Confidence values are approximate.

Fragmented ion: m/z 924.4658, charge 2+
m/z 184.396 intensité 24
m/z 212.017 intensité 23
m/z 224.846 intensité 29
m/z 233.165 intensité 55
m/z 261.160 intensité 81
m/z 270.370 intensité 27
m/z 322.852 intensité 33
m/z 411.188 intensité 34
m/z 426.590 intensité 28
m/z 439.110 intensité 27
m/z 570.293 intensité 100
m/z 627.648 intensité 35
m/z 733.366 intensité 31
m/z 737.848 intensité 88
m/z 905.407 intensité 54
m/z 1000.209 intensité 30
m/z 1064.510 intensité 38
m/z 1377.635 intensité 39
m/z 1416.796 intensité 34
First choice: IFLPPTDSPFYP[Oxidation]YFK 0.40
Identified fragments:
m/z 184.396 intensité 24 none
m/z 212.017 intensité 23 none
m/z 224.846 intensité 29 none
m/z 233.165 intensité 55 a_2
m/z 261.160 intensité 81 b_2
m/z 270.370 intensité 27 none
m/z 322.852 intensité 33 none
m/z 411.188 intensité 34 internal-PPTD
m/z 426.590 intensité 28 none
m/z 439.110 intensité 27 none
m/z 570.293 intensité 100 y_4
m/z 627.648 intensité 35 none
m/z 733.366 intensité 31 none
m/z 737.848 intensité 88 y_12 2+
m/z 905.407 intensité 54 none
m/z 1000.209 intensité 30 none
m/z 1064.510 intensité 38 y_8
m/z 1377.635 intensité 39 y_11
m/z 1416.796 intensité 34 none

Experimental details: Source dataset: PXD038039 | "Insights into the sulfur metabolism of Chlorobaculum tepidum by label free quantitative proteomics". The sample was obtained from Chlorobaculum tepidum TLS. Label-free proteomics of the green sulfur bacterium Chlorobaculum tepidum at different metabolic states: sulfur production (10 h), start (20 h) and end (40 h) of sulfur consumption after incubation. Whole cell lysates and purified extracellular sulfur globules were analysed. Sample details: material: extracellular sulfur globules; time: 40 hours post incubation. Digestion enzyme: trypsin. The spectra were recorded with HCD fragmentation.